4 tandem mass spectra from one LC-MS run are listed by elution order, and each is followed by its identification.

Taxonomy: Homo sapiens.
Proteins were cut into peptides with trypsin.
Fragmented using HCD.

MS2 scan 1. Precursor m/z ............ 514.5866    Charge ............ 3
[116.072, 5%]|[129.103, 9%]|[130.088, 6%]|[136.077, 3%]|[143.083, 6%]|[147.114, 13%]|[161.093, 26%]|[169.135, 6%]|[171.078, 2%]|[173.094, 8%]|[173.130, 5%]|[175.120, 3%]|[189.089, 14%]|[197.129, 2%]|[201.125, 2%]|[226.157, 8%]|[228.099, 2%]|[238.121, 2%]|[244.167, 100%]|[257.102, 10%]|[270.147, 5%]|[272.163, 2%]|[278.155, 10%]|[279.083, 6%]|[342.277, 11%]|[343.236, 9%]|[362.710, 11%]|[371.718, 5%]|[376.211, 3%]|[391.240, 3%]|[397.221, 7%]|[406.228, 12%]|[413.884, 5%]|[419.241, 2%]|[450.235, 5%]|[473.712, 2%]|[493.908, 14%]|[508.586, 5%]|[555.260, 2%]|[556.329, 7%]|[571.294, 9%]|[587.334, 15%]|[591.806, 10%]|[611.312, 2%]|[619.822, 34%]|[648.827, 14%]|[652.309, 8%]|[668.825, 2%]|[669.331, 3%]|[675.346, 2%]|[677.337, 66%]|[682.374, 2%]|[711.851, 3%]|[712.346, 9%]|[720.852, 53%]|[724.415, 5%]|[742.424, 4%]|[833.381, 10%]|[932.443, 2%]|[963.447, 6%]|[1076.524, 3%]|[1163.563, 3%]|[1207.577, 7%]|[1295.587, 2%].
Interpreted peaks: 147.114 is y1; 278.155 is y2; 391.240 is y3; 591.806 is y9 2+; 648.827 is y10 2+; 677.337 is y11 2+; 720.852 is y12 2+; 189.089 is b2; 129.103 is y1-H2O; 130.088 is y1-NH3; 668.825 is y11-NH3 2+; 711.851 is y12-H2O 2+; 712.346 is y12-NH3 2+; 171.078 is b2-H2O; 228.099 is b3-H2O; 161.093 is a2; 508.586 is precursor-H2O 3+; 136.077 is imm. Y; 669.331 is y11-NH3 2+ isotope
Candidate peptides:
1. TSGNSQREYQLMK 99%
Chemical formula: C63H104N20O23S
Share of listed intensity explained: 40%
Source protein: Origin recognition complex subunit 4 (ORC4, O43929)
Stretches of unproven order: S5-Q10

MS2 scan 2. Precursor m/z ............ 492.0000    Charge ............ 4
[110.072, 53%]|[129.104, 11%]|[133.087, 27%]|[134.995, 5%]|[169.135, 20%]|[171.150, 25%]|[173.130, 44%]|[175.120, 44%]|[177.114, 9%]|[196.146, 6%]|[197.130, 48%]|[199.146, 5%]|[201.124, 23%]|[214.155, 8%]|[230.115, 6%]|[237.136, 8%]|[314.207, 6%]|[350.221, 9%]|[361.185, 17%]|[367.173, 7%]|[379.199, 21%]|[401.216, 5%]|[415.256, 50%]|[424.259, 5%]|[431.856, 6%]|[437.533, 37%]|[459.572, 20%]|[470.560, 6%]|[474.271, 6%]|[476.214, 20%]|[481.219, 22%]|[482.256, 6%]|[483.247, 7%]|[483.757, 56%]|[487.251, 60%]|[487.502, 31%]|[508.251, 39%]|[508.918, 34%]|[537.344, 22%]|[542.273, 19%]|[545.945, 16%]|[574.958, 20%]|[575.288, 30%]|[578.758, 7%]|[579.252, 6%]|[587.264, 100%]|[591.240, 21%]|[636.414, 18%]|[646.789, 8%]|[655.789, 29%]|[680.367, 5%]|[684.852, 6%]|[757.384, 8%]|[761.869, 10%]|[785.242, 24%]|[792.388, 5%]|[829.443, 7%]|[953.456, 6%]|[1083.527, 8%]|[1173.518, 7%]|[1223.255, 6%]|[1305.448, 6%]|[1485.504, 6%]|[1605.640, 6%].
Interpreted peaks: 175.120 is y1; 361.185 is y3; 476.214 is y4; 591.240 is y5; 481.219 is y8 2+; 1173.518 is y10; 587.264 is y10 2+; 655.789 is y11 2+; 437.533 is y11 3+; 470.560 is y12 3+; 761.869 is y13 2+; 508.251 is y13 3+; 545.945 is y14 3+; 574.958 is y15 3+; 578.758 is y10-NH3 2+; 646.789 is y11-H2O 2+; 424.259 is b4-H2O; 537.344 is b5-H2O; 636.414 is b6-H2O; 214.155 is a2; 487.251 is precursor-H2O 4+; 487.502 is precursor-NH3 4+; 173.130 is internal LS-CO; 201.124 is internal LS; 237.136 is internal VH; 314.207 is internal LSI; 350.221 is internal LVH; 110.072 is imm. H; 575.288 is y15 3+ isotope
Candidate peptides:
1. QLSILVHPDKNQDDADR picked at isotope +1 85%
Chemical formula: C82H134N26O30
Share of listed intensity explained: 59%
Source protein: DnaJ homolog subfamily C member 8 (DNAJC8, O75937)
Stretches of unproven order: Q1-L2, P8-D9, K10-Q12, A15-D16

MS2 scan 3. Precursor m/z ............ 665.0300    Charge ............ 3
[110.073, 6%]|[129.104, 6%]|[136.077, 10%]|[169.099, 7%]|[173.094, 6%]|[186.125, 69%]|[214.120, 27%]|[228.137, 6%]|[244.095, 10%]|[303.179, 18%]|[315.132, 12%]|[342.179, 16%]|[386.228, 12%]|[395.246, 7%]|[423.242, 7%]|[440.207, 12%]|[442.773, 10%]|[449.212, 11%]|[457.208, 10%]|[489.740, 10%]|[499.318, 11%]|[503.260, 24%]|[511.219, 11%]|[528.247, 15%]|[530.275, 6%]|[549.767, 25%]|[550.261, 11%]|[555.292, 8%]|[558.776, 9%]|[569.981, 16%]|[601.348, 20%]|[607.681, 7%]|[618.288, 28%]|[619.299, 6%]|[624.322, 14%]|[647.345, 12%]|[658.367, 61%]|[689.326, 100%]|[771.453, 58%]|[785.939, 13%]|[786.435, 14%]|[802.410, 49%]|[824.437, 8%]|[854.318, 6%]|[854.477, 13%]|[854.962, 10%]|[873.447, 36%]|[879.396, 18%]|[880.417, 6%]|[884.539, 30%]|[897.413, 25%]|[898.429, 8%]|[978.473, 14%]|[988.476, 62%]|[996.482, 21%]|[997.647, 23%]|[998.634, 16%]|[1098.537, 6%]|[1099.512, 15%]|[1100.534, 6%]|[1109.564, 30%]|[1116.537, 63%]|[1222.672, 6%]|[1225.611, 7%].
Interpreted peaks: 601.348 is y6; 658.367 is y7; 771.453 is y8; 386.228 is y8 2+; 884.539 is y9; 442.773 is y9 2+; 499.318 is y10 2+; 785.939 is y16 2+; 854.477 is y17 2+; 569.981 is y17 3+; 607.681 is y18 3+; 173.094 is b2; 423.242 is b4; 897.413 is b9; 449.212 is b9 2+; 996.482 is b10; 1109.564 is b11; 555.292 is b11 2+; 1222.672 is b12; 129.104 is y1-H2O; 186.125 is y2-H2O; 879.396 is b9-H2O; 440.207 is b9-H2O 2+; 978.473 is b10-H2O; 489.740 is b10-H2O 2+; 395.246 is a4; 110.073 is imm. H; 786.435 is y16 2+ isotope
Candidate peptides:
1. TALHGESNSVLIIGPRGSGK 90%
Chemical formula: C85H145N27O28
Share of listed intensity explained: 43%
Source protein: Origin recognition complex subunit 4 (ORC4, O43929)
Stretches of unproven order: T1-A2, G5-S9, P15-K20

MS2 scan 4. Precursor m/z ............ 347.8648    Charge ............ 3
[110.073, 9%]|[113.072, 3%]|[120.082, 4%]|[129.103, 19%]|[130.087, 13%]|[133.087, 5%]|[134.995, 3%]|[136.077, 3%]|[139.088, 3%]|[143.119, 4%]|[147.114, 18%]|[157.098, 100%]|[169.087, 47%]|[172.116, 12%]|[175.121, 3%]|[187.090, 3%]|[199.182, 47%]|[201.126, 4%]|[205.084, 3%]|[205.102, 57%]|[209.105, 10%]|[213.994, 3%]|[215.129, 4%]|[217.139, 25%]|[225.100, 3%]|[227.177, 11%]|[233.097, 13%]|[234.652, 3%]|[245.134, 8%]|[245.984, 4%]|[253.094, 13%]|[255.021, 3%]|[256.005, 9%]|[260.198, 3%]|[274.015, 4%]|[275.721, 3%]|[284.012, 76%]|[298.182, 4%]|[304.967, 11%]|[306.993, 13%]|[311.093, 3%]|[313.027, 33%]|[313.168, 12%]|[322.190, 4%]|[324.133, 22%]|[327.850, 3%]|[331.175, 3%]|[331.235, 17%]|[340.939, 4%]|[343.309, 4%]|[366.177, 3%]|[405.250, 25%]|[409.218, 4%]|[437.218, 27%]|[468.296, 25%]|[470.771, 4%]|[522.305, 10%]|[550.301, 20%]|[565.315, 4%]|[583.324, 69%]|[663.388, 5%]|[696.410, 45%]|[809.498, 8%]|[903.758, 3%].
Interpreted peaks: 147.114 is y1; 260.198 is y2; 331.235 is y3; 468.296 is y4; 234.652 is y4 2+; 583.324 is y5; 696.410 is y6; 809.498 is y7; 405.250 is y7 2+; 470.771 is y8 2+; 233.097 is b2; 129.103 is y1-H2O; 130.087 is y1-NH3; 205.102 is a2; 322.190 is internal HAL; 324.133 is internal N[Deamidated]HA; 366.177 is internal IN[Deamidated]H; 437.218 is internal IN[Deamidated]HA; 110.073 is imm. H
Candidate peptides:
1. TMLIN[Deamidated]HALK 99%
Chemical formula: C46H80N12O13S
Share of listed intensity explained: 41%
Source protein: Origin recognition complex subunit 4 (ORC4, O43929)
Stretches of unproven order: none